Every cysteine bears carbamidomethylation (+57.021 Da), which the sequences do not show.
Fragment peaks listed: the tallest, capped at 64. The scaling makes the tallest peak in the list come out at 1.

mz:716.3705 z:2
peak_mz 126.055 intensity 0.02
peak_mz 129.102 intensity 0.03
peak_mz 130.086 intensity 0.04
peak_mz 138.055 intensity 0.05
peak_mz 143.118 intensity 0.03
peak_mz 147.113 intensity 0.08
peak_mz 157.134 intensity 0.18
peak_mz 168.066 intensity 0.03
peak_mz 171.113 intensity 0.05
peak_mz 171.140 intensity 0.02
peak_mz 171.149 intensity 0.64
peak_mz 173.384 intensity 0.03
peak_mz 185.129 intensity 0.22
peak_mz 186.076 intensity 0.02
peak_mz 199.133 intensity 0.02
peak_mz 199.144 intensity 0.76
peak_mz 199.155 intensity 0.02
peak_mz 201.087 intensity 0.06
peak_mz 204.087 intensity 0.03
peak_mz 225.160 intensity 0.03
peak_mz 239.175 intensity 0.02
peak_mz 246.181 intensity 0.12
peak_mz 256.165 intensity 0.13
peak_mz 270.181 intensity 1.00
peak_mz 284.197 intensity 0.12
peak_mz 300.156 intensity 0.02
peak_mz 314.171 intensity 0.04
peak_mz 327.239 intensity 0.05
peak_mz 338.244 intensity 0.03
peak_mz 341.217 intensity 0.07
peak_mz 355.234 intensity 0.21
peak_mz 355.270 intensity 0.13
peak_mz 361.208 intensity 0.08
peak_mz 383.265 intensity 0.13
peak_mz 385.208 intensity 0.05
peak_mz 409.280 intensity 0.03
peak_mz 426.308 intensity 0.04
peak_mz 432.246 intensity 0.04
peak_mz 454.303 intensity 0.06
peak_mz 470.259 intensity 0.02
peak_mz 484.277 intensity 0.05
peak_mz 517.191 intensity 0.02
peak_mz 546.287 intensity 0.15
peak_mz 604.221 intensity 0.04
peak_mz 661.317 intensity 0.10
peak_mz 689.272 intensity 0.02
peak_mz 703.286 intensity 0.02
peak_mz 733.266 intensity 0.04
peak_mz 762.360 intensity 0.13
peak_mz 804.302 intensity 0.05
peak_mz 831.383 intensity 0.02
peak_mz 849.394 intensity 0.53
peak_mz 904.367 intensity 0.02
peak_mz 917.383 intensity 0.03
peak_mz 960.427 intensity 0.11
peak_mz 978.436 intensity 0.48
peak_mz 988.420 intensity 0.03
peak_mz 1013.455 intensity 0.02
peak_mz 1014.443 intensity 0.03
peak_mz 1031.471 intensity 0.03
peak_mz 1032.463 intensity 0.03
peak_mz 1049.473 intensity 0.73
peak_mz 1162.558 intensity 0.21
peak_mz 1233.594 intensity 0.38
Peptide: VVALAESTDNADVK (0.99)
Chemical formula: C60H102N16O24 | Precursor error: +0.8 ppm | Share of listed intensity explained: 89% | Bond coverage: 12 of 13 | Neutral mass: 1430.726 Da | Stretches of unproven order: none
Fragment matches:
147.113: y1
246.181: y2
361.208: y3
432.246: y4
546.287: y5
661.317: y6
762.360: y7
849.394: y8
978.436: y9
1049.473: y10
1162.558: y11
1233.594: y12
199.144: b2
270.181: b3
383.265: b4
454.303: b5
129.102: y1-H2O
130.086: y1-NH3
831.383: y8-H2O
960.427: y9-H2O
1031.471: y10-H2O
171.149: a2
355.270: a4
426.308: a5
143.118: int(VA-CO)
157.134: int(AL-CO)
171.113: int(VA)
185.129: int(AL)
201.087: int(AE)
256.165: int(ALA)
284.197: int(VAL)
314.171: int(LAE)
355.234: int(VALA)
385.208: int(ALAE)

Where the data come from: Experimental condition: organism: human gut microbiota; material: fecal microbes (stool). Protease: trypsin. Acquisition details: instrument Orbitrap Fusion, fragmentation HCD.